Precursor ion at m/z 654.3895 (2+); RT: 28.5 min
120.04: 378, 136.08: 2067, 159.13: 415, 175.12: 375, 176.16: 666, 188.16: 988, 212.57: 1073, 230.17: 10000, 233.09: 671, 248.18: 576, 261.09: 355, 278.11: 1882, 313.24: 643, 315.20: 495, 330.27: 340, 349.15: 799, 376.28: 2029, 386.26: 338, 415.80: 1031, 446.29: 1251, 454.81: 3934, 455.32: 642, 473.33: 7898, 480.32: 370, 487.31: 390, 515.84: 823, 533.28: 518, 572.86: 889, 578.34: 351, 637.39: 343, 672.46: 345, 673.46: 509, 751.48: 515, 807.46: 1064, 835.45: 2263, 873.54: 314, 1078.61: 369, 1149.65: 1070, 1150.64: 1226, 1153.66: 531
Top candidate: YNAEK(tmt)PK(tmt)
Confidence in the match: very strong, 98%
Other candidates: -
Modifications: a TMT 6/10/11-plex tag on K5 and a TMT 6/10/11-plex tag on K7
Formula: C54[13C]8H100N12[15N]2O16
Mass error: -0.5 ppm
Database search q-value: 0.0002
Protein: Catalase (Cat, P24270)
Residues: 500-506
Species: Mus musculus
Precursor neutral mass: 1306.764 Da
Residues the ladder does not order: E4-K5
Fragment annotation: 230.17 cleaved tag | 473.33 y(2) | 835.45 b(5) | 136.08 Y immonium | 376.28 y(1) | 278.11 b(2) | 807.46 a(5) | 572.86 y(6)++ | 515.84 y(5)++ | 349.15 b(3) | 455.32 y(2)-H2O | 480.32 y(4)++ | 261.09 b(2)-NH3

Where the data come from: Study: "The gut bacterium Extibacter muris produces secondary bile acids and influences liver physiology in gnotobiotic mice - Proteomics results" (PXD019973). Source species: Mus musculus. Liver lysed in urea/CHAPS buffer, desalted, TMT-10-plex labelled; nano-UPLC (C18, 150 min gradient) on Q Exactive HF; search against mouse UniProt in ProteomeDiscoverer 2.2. The sample: material: liver. The proteins were cleaved with trypsin. Recorded on Q Exactive HF.